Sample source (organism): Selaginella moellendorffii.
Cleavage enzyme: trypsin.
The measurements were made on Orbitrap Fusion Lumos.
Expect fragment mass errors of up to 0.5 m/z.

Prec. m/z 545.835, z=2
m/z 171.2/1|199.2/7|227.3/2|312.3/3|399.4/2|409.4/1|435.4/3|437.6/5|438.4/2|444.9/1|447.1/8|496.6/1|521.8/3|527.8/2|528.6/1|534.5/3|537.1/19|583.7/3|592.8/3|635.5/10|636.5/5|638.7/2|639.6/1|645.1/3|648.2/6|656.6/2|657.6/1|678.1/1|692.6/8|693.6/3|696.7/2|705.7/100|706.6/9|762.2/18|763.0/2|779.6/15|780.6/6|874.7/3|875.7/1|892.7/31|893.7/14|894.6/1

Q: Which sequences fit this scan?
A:
1. VVLSGTVFLR (0.99)

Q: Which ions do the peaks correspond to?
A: 199.2 (b2) | 312.3 (b3) | 399.4 (b4) | 435.4 (y3) | 447.1 (y8++) | 534.5 (y4) | 537.1 (precursor-H2O++) | 635.5 (y5) | 636.5 (y5 M+1) | 692.6 (y6) | 693.6 (y6 M+1) | 779.6 (y7) | 780.6 (y7 M+1) | 874.7 (y8-H2O) | 875.7 (y8-H2O M+1) | 892.7 (y8) | 893.7 (y8 M+1)

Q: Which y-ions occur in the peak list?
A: y3, y4, y5, y6, y7 and y8.

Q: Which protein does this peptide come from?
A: Uncharacterized protein (SELMODRAFT_175507, D8RYW5), residues 308 to 317; it is shared, with other genes numbering 2.

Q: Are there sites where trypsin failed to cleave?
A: Zero.

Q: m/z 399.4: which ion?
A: Identity of m/z 399.4: b4 - the first 4 residues (VVLS), charge 1+.